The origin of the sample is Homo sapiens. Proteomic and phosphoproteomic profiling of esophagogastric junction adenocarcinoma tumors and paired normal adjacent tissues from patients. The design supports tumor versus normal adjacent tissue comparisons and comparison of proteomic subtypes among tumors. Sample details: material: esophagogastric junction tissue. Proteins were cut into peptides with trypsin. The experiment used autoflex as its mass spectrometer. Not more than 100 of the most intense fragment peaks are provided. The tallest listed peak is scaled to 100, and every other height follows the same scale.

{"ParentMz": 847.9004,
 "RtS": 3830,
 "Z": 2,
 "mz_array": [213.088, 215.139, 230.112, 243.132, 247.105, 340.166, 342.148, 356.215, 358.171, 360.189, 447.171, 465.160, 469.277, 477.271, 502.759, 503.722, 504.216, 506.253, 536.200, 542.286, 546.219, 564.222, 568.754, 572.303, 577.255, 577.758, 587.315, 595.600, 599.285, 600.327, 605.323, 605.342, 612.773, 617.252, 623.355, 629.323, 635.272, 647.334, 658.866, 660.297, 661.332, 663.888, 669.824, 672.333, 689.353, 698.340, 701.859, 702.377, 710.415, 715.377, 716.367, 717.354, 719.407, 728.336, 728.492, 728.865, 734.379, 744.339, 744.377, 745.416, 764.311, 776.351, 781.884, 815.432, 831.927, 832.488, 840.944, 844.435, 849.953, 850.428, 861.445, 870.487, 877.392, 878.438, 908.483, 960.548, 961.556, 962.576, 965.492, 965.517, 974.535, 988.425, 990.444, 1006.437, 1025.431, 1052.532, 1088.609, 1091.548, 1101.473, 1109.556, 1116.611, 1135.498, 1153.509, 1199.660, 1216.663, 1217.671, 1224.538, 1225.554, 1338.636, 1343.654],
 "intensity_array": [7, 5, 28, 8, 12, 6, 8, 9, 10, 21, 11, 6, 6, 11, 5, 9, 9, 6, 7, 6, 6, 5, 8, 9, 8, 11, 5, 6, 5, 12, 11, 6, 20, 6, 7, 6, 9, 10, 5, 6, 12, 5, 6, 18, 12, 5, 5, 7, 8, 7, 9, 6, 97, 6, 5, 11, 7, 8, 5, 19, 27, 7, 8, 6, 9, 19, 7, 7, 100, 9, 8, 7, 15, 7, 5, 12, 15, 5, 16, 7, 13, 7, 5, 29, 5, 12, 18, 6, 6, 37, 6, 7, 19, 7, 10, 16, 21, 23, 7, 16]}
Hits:
#1 VTTM[Oxidation]DAELEFAIQPN | 0.99
Modifications: oxidation on M4
Bonds covered: 8 of 14
Observed mass: 1693.786 Da
Cleavage: one end was not made by the enzyme
Order taken from the database: V1-A6, P14-N15
Explained peaks: 230.112 y(2)+ | 358.171 y(3)+ | 542.286 y(5)+ | 689.353 y(6)+ | 635.272 b(6)+ | 764.311 b(7)+ | 877.392 b(8)+ | 1006.437 b(9)+ | 1153.509 b(10)+ | 1224.538 b(11)+ | 213.088 y(2)-NH3+ | 672.333 y(6)-NH3+ | 546.219 b(5)-H2O+ | 617.252 b(6)-H2O+ | 988.425 b(9)-H2O+ | 1135.498 b(10)-H2O+